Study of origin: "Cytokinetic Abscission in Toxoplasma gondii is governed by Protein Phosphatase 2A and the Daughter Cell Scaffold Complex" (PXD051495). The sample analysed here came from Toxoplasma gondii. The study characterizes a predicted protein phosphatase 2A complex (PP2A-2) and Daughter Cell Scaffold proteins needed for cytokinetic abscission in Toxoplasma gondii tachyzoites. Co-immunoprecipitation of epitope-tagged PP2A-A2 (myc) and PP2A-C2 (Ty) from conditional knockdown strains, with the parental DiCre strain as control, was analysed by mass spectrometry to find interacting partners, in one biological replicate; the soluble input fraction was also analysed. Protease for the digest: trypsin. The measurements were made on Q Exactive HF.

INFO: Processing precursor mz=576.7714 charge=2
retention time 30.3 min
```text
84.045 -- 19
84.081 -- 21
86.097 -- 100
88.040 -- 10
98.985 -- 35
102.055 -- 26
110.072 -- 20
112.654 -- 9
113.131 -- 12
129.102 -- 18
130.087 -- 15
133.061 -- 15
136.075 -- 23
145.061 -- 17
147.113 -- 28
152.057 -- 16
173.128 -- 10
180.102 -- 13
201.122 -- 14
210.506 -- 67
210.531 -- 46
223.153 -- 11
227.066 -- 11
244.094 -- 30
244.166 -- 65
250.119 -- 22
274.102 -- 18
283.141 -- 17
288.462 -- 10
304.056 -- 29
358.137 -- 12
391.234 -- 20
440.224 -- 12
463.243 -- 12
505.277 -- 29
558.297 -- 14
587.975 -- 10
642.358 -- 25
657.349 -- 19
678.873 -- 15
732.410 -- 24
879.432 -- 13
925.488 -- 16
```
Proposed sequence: SGEM(ox)NLNFPK
Confidence: almost certain, 99%
Formula: C49H77N13O17S
Theoretical neutral mass: 1151.5281 Da
Mass error: +0.1 ppm
Backbone bonds with an ion: 7 of 9
Protein match: Cyclase-associated protein, putative (TGME49_310030, A0A125YN74)
Residues: 158-167
Protein's organism: Toxoplasma gondii
Precursor neutral mass: 1151.528 Da
Fragment assignments:
  84.045 imm E-H2O
  84.081 imm K-NH3
  86.097 imm L/I
  102.055 imm E
  129.102 y1-H2O
  130.087 y1-NH3
  145.061 b2
  147.113 y1
  244.166 y2
  274.102 b3
  391.234 y3
  440.224 y7^2
  505.277 y4
  732.410 y6
  879.432 y7